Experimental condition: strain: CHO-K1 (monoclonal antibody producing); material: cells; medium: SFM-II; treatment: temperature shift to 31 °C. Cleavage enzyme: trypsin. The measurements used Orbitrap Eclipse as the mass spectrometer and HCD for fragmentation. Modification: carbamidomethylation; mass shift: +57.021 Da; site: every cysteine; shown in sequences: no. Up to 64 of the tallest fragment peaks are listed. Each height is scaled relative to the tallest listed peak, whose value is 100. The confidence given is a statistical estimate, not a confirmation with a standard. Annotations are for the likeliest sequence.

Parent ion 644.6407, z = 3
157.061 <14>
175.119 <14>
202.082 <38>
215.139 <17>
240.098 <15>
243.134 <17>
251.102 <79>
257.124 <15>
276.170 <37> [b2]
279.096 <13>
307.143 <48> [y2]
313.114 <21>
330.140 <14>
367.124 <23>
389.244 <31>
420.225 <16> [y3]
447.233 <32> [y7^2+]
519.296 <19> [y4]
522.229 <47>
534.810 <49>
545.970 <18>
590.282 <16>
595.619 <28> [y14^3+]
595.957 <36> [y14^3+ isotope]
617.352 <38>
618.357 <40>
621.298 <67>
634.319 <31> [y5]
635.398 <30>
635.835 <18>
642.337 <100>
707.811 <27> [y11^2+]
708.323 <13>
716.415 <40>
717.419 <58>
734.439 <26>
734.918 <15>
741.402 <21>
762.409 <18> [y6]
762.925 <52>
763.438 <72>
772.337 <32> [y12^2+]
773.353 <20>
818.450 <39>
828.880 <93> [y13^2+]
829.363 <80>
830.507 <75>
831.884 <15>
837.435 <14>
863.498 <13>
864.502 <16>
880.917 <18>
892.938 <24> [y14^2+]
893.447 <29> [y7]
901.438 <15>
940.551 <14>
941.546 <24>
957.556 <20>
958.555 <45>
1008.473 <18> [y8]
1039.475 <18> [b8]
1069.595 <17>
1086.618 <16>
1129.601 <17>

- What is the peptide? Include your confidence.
  1) FKLEENYDMKDVLCK (prob. 99%)
Likely also present: SNQQLVDIIEK (2+, m/z 643.85): 202.082 = b2; 330.140 = b3; 617.352 = y5; 716.415 = y6; 957.556 = y8